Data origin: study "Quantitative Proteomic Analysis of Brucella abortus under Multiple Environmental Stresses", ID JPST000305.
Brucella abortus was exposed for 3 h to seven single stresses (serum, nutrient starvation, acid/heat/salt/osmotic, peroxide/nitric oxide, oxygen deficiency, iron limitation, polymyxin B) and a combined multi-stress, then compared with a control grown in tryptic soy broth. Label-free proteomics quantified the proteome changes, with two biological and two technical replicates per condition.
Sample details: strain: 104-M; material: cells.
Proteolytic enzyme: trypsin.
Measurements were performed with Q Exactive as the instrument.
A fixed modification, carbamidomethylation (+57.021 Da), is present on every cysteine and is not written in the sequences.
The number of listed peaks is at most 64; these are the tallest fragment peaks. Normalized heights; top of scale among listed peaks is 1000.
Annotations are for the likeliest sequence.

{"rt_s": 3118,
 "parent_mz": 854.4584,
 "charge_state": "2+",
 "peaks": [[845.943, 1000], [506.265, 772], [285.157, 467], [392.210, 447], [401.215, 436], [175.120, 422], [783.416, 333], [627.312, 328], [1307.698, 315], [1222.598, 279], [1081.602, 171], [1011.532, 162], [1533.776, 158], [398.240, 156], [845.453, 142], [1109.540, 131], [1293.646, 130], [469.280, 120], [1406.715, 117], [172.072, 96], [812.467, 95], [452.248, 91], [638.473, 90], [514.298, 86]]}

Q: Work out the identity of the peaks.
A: b2+ at 172.072, y1+ at 175.120, b3+ at 285.157, b4+ at 398.240, y3+ at 401.215, b5-NH3+ at 452.248, b5+ at 469.280, y8++ at 506.265, y5+ at 627.312, y6+ at 783.416, prec-H2O++ at 845.453, prec-NH3++ at 845.943, y8+ at 1011.532, b10+ at 1081.602, y10-NH3+ at 1222.598, y11-NH3+ at 1293.646, b12+ at 1307.698

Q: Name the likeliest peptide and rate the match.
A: NGLLAIDLDRPEPER
Estimated probability: 99%